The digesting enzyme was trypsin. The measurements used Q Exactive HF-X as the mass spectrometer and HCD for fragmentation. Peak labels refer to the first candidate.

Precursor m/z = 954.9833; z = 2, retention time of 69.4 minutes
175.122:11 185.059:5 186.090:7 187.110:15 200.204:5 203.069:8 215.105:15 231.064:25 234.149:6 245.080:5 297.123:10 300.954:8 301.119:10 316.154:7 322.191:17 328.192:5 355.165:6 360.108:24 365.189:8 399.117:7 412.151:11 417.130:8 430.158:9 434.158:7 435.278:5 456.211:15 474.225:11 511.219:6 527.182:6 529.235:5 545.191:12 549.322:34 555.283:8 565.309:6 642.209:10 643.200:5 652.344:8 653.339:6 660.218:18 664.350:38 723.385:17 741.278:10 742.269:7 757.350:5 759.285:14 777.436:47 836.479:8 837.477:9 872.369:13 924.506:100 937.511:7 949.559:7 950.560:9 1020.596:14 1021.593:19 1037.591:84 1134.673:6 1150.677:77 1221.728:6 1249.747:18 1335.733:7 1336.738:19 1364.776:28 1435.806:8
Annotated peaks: 175.122 y1+ +R, 322.191 y2+ +F, 435.278 y3+ +I, 549.322 y4+ +N, 664.350 y5+ +D, 777.436 y6+ +I, 924.506 y7+ +F, 1037.591 y8+ +L, 1150.677 y9+ +L, 1249.747 y10+ +V, 1364.776 y11+ +D, 231.064 b2+ +DD, 360.108 b3+ +E, 417.130 b4+ +G, 545.191 b5+ +Q, 660.218 b6+ +D, 759.285 b7+ +V, 872.369 b8+ +L, 399.117 b4-H2O+, 527.182 b5-H2O+, 642.209 b6-H2O+, 741.278 b7-H2O+, 742.269 b7-NH3+, 203.069 a2+, 186.090 internal-GQ, 187.110 internal-DV-CO, 215.105 internal-DV, 245.080 internal-DE, 301.119 internal-GQD, 328.192 internal-DVL
Leading candidate: DDEGQDVLLFIDNIFR
Est. probability: 0.99
Alternative assignments: n/a
Modified residues: none
Elemental formula: C85H129N21O29
Calculated mass: 1907.9265 Da
Precursor error: +13.4 ppm
Explained intensity: 70%
Cleavages seen: 14 of 15
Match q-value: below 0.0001
Order taken from the database: none